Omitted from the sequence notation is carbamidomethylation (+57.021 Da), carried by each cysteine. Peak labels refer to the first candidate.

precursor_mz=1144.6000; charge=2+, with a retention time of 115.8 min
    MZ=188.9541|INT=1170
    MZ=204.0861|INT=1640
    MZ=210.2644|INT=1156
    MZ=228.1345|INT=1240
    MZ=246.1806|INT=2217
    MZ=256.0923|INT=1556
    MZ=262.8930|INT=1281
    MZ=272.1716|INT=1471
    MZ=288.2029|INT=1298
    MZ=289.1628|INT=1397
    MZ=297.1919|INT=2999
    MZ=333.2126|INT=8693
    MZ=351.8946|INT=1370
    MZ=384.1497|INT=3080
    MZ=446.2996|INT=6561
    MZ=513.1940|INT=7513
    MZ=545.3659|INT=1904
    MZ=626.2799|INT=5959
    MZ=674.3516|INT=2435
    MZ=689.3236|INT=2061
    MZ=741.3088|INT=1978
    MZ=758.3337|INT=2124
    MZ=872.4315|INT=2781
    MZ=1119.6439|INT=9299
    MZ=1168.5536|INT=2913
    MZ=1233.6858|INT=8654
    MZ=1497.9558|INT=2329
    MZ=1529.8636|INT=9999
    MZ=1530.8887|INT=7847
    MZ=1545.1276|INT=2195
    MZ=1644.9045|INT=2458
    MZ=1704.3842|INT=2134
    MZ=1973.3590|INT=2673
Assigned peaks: 228.1345 [LN internal], 246.1806 [y2], 256.0923 [b3-H2O], 297.1919 [PAK internal], 333.2126 [y3], 384.1497 [b4-H2O], 446.2996 [y4], 513.1940 [b5-H2O], 545.3659 [y5], 626.2799 [b6-H2O], 674.3516 [PSYNLV internal], 741.3088 [b7-NH3], 758.3337 [b7], 1119.6439 [y10], 1168.5536 [b11], 1233.6858 [y11], 1529.8636 [y14]
Proposed peptide: EGSQELNPAKNPSYNLVISVK via the M+1 peak (confidence 90%)
Modifications: none
Chemical formula: C100H163N27O34
Theoretical neutral mass: 2286.1856 Da
Share of listed intensity explained: 69%
Backbone bonds with an ion: 7 of 20
From protein: Cadherin-17 (CDH17, Q12864)
Position in protein: 194-214
Species: Homo sapiens
Precursor neutral mass: 2287.185 Da (M+1 peak)

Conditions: Organism: Homo sapiens. Recorded for this sample: material: colon mucosa biopsy (sigmoid); clinical group: ulcerative colitis (non-inflamed tissue); method: nanoLC C18, Q Exactive Plus, positive DDA, label-free. The enzyme used for digestion was trypsin. Dissociation method: HCD.